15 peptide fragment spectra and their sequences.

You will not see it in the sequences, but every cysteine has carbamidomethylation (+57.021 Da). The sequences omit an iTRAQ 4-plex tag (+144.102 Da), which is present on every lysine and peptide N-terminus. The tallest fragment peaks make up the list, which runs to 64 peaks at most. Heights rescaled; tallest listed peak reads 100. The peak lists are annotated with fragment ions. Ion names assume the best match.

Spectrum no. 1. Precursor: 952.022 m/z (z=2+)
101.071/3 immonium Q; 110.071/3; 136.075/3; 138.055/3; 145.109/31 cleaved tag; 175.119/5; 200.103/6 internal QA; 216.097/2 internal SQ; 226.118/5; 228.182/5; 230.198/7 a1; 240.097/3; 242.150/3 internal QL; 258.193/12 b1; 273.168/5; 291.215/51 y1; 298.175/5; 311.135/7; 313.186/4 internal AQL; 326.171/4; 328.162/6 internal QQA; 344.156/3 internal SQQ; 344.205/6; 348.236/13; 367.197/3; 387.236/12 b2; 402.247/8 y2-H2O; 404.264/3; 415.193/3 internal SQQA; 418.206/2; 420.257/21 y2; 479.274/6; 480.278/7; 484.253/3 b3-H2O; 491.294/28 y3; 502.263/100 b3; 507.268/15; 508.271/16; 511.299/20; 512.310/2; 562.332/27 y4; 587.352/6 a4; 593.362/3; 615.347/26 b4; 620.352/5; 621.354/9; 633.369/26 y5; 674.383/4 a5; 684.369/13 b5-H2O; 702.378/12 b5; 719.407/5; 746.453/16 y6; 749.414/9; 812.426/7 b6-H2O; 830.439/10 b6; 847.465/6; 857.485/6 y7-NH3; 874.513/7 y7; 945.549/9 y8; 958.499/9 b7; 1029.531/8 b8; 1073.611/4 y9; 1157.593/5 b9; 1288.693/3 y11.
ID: IEDLSQQAQLAAAEK
Reliability: near certain, 99%
Elemental formula: C76[13C]6H139N21[15N]2O28; Measured neutral mass: 1902.029 Da

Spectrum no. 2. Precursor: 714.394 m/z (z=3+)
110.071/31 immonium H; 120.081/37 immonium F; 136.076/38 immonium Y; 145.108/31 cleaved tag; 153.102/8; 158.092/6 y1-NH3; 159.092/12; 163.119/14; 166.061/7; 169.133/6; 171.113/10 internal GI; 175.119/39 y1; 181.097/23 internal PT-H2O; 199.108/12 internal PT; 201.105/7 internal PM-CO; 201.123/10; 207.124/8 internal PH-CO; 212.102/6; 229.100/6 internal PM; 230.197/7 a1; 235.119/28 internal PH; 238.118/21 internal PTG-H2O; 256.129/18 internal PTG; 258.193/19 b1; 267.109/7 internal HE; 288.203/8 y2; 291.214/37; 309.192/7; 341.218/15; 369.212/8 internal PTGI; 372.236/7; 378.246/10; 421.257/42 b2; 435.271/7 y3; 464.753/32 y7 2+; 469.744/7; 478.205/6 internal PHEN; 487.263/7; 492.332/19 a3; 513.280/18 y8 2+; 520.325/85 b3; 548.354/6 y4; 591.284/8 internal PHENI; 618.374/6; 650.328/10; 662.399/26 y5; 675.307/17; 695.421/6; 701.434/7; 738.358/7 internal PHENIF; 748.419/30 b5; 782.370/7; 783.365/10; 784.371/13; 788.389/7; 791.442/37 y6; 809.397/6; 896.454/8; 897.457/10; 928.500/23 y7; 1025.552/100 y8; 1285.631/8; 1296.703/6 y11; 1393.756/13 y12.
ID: LYVPMPTGIPHENIFIR
Reliability: near certain, 99%
Elemental formula: C98[13C]3H157N24[15N]O24S; Measured neutral mass: 2140.160 Da

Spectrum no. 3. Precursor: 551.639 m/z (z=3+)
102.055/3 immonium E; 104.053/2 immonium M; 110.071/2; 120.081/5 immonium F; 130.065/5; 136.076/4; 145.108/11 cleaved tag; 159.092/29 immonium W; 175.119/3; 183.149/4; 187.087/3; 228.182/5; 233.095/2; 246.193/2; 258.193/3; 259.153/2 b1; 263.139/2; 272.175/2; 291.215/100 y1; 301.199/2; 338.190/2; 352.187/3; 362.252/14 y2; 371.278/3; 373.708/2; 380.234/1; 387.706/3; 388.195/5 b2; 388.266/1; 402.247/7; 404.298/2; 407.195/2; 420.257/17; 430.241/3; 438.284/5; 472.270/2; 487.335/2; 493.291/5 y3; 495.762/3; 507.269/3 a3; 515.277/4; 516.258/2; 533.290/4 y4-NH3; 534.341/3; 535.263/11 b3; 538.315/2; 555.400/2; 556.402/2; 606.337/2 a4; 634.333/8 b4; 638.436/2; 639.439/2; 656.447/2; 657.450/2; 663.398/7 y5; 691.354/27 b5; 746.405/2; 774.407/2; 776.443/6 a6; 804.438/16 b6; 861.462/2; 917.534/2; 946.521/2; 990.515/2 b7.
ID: NEFVGLWLGMAK
Reliability: near certain, 99%
Elemental formula: C72[13C]6H121N17[15N]2O18S; Measured neutral mass: 1651.895 Da

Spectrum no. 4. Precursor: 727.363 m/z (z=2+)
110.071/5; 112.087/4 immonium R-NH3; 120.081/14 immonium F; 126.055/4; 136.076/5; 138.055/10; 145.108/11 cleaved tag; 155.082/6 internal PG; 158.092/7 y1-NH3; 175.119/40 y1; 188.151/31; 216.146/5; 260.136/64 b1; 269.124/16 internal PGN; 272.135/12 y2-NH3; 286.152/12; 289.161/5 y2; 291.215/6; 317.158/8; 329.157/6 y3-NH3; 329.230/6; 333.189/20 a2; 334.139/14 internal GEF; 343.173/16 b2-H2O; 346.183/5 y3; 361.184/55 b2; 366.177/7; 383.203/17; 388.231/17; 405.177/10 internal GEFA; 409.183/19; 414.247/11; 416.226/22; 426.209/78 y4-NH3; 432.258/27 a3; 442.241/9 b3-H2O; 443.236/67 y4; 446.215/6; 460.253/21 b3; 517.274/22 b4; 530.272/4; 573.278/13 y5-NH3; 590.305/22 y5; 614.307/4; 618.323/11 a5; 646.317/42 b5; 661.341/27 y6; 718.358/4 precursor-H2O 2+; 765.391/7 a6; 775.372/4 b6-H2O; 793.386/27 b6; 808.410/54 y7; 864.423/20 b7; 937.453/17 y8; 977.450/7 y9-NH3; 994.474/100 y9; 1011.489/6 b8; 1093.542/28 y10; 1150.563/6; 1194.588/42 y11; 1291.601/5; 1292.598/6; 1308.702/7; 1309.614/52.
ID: DTVGEFAFPGNR
Reliability: near certain, 99%
Elemental formula: C62[13C]3H96N17[15N]O20; Measured neutral mass: 1452.711 Da

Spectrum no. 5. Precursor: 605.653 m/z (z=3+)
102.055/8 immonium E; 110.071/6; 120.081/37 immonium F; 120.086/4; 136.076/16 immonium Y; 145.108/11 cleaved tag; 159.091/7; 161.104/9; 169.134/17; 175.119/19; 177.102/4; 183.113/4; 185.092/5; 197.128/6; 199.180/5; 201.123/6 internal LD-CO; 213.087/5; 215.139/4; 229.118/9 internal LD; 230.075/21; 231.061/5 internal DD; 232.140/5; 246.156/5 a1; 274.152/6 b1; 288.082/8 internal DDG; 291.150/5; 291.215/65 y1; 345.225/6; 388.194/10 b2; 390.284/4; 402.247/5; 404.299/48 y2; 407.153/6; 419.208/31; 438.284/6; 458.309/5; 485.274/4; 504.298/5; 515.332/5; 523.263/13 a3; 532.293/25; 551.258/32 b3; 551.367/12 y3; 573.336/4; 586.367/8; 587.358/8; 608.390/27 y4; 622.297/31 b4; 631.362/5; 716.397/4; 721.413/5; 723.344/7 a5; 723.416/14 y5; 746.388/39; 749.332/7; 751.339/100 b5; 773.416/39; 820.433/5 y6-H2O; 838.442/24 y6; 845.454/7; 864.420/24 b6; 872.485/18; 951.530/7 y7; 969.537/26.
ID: ENYAELLDDGFLK
Reliability: near certain, 99%
Elemental formula: C77[13C]6H127N17[15N]2O26; Measured neutral mass: 1813.937 Da

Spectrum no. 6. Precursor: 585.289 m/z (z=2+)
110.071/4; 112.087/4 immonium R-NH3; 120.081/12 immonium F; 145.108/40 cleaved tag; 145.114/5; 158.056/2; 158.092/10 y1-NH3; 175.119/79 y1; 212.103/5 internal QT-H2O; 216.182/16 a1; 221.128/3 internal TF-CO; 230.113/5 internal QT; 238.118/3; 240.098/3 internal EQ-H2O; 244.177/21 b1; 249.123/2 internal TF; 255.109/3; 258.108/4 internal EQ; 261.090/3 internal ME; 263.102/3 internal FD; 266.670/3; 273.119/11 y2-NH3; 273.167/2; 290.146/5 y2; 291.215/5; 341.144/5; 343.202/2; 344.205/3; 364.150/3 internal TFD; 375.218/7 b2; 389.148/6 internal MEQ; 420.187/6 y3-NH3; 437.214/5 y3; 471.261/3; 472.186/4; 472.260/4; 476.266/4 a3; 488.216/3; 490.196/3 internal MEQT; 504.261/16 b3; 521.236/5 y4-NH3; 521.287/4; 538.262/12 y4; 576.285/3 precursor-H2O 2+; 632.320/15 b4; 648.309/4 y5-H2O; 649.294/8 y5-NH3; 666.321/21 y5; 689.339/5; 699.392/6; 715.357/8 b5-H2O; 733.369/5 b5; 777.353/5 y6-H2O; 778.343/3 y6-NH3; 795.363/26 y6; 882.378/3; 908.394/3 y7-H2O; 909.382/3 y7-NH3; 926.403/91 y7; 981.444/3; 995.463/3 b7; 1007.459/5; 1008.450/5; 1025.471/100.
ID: VMEQTFDR
Reliability: near certain, 99%
Elemental formula: C47[13C]3H80N13[15N]O16S; Measured neutral mass: 1168.563 Da

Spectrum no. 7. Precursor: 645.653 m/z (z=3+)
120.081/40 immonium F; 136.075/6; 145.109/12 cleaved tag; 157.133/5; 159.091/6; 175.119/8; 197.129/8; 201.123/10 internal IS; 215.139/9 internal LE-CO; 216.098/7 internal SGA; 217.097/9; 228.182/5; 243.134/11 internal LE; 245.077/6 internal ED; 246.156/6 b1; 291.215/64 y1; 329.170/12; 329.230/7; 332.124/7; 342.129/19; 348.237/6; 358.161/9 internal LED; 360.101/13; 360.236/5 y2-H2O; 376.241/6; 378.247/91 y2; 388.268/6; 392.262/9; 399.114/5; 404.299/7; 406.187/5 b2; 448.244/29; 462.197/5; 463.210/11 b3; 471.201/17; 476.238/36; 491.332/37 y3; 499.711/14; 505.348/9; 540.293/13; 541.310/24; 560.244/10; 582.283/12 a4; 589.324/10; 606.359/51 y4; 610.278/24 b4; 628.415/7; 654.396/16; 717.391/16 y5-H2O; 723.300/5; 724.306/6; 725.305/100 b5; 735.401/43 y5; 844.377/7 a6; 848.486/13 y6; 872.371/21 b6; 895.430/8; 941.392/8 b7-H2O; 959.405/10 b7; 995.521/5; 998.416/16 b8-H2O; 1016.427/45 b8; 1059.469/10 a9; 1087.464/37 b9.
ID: TCGFDFSGALEDISK
Reliability: near certain, 99%
Elemental formula: C79[13C]6H131N19[15N]2O28S; Measured neutral mass: 1933.937 Da

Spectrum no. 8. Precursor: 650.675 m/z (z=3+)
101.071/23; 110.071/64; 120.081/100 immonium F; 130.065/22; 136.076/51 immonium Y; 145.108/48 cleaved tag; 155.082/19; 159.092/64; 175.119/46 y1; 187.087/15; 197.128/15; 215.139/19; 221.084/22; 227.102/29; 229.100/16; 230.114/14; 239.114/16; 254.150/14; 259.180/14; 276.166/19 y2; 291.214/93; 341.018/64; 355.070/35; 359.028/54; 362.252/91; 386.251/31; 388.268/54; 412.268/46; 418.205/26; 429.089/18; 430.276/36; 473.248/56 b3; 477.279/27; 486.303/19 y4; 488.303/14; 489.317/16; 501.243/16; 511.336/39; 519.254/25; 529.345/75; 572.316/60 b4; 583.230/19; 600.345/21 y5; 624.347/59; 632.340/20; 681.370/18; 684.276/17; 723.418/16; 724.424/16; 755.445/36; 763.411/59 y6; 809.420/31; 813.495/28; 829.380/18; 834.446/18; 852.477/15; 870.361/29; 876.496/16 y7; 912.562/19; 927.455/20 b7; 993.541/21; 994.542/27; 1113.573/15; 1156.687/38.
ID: VNDVPEEFLYNPLTR
Reliability: near certain, 99%
Elemental formula: C86[13C]3H136N21[15N]O27; Measured neutral mass: 1949.003 Da

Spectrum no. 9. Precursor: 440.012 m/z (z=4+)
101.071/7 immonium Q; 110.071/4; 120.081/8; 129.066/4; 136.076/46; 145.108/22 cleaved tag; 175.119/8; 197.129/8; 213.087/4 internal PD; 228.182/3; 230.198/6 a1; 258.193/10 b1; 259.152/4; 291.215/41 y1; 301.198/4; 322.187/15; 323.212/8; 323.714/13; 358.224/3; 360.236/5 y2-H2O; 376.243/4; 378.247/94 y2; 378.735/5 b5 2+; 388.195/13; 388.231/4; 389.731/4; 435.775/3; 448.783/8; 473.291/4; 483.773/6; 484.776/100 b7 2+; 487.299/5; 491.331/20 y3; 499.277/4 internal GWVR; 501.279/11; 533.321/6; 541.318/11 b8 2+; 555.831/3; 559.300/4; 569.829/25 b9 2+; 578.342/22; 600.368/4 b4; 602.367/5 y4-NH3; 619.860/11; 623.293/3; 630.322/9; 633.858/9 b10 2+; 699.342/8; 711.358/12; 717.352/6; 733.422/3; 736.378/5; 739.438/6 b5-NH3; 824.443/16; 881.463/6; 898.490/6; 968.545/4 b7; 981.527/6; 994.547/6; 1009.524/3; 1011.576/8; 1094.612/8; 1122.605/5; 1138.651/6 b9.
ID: LGWVRPDLGQLSK
Reliability: near certain, 99%
Elemental formula: C75[13C]6H133N21[15N]2O20; Measured neutral mass: 1756.019 Da

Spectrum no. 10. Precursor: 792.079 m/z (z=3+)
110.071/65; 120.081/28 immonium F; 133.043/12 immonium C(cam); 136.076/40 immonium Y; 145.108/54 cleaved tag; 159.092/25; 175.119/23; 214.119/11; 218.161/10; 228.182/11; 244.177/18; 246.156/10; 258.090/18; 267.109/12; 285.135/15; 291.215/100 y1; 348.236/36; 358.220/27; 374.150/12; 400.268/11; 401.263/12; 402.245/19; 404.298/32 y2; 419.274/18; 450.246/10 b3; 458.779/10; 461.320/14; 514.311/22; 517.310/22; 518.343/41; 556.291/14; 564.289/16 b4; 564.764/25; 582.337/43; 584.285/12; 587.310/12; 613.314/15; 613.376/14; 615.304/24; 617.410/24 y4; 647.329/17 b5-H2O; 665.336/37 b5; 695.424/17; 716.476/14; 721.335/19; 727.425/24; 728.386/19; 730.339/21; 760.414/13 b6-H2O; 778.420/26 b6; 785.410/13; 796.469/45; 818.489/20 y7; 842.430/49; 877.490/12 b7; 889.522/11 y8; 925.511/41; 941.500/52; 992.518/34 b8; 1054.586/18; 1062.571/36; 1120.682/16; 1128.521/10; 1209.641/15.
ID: SFANTLVDVCAYAGSGNVLK
Reliability: near certain, 98%
Elemental formula: C99[13C]6H168N26[15N]2O32S; Measured neutral mass: 2373.215 Da

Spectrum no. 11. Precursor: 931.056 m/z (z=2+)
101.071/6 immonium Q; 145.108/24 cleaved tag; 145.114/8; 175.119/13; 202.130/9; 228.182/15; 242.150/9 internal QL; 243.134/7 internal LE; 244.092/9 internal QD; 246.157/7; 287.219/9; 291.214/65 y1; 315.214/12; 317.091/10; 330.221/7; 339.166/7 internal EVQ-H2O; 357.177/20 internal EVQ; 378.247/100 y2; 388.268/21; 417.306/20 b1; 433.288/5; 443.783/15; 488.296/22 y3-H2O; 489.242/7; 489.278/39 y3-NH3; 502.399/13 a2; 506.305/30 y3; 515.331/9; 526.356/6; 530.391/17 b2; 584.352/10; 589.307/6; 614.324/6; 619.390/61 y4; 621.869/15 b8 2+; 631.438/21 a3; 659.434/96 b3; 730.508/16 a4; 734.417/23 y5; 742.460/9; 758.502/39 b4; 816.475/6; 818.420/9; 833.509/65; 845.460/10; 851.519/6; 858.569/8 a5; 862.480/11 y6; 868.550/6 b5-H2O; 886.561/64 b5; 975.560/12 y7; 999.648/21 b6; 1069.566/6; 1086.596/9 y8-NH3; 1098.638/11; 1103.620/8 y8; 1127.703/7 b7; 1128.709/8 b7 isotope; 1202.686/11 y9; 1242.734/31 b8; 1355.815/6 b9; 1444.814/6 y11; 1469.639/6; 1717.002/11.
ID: KLEVQLQDLQSK
Reliability: near certain, 99%
Elemental formula: C74[13C]9H145N20[15N]3O24; Measured neutral mass: 1860.097 Da

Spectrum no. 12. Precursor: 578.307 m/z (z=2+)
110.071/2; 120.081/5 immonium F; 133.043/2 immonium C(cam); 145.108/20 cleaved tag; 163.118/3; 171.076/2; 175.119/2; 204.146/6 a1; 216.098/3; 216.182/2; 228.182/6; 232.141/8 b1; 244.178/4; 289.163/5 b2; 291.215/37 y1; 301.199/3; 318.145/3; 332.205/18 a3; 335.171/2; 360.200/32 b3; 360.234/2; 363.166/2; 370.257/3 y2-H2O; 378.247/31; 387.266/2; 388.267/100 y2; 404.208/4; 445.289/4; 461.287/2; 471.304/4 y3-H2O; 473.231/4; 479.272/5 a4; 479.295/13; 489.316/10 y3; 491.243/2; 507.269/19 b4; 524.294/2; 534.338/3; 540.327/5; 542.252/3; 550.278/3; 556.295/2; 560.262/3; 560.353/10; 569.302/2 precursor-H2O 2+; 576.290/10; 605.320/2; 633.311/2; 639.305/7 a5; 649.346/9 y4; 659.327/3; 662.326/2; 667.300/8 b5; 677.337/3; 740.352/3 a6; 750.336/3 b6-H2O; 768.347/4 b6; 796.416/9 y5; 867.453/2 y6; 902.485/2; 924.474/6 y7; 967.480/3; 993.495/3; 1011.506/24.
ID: SGAFCTPK
Reliability: near certain, 99%
Elemental formula: C45[13C]6H82N12[15N]2O14S; Measured neutral mass: 1154.599 Da

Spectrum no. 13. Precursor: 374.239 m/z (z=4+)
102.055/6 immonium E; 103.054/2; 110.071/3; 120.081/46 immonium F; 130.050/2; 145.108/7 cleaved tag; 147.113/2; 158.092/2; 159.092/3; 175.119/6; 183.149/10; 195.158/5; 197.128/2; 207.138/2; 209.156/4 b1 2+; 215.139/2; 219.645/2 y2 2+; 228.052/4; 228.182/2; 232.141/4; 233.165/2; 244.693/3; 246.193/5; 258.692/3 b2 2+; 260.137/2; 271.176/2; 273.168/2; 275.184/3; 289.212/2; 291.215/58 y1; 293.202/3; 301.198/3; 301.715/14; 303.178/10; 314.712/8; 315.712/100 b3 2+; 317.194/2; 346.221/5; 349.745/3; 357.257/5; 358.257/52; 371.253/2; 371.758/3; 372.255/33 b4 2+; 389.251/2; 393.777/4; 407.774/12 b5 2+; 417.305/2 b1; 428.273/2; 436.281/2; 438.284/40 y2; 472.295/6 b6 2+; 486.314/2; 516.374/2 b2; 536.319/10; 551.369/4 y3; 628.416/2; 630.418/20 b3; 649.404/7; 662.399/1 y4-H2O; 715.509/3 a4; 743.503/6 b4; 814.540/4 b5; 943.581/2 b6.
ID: KVNLAELFK
Reliability: near certain, 99%
Elemental formula: C62[13C]9H120N15[15N]3O16; Measured neutral mass: 1492.927 Da

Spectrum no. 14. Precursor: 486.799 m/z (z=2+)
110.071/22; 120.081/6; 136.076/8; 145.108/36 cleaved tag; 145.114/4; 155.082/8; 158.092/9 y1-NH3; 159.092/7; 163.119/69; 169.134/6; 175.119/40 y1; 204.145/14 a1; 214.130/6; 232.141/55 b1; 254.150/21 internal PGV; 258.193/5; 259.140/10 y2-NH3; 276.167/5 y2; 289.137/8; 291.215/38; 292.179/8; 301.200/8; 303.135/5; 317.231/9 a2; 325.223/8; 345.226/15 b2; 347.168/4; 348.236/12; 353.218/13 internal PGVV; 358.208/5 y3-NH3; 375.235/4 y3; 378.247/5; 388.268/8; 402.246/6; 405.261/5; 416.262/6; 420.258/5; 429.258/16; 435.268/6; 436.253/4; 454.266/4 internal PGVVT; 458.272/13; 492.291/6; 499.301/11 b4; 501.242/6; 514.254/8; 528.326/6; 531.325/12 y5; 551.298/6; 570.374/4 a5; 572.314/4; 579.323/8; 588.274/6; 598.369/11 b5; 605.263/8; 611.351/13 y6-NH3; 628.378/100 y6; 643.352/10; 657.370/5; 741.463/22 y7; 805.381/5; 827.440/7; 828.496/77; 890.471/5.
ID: SLPGVVTR
Reliability: near certain, 99%
Elemental formula: C40[13C]3H77N12[15N]O12; Measured neutral mass: 971.583 Da

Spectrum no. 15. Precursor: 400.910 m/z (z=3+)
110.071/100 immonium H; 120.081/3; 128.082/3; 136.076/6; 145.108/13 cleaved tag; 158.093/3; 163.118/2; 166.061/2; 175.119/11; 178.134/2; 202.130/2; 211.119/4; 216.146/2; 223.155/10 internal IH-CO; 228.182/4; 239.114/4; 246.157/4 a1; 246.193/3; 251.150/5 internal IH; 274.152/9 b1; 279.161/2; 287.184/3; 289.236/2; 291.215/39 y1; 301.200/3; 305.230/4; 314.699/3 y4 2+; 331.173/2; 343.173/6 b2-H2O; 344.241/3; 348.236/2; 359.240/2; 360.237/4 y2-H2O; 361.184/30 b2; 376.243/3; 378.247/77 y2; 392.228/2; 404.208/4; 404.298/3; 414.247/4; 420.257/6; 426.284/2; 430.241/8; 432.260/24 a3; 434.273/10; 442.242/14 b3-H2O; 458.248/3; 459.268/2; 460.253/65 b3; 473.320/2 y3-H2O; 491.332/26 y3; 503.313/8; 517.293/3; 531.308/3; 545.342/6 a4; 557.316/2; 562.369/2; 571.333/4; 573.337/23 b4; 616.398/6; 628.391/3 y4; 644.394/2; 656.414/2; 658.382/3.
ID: ESVIHISK
Reliability: near certain, 99%
Elemental formula: C48[13C]6H93N13[15N]2O15; Measured neutral mass: 1199.708 Da

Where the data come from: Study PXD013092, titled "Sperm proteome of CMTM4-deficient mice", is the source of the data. Sample source (organism): Mus musculus. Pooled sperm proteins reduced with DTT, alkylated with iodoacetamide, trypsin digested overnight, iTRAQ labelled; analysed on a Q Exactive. Experimental condition: material: sperm; itraq mix: Cmtm4 knockout and wild type. Enzyme used for proteolysis: trypsin. The measurements were made on Q Exactive.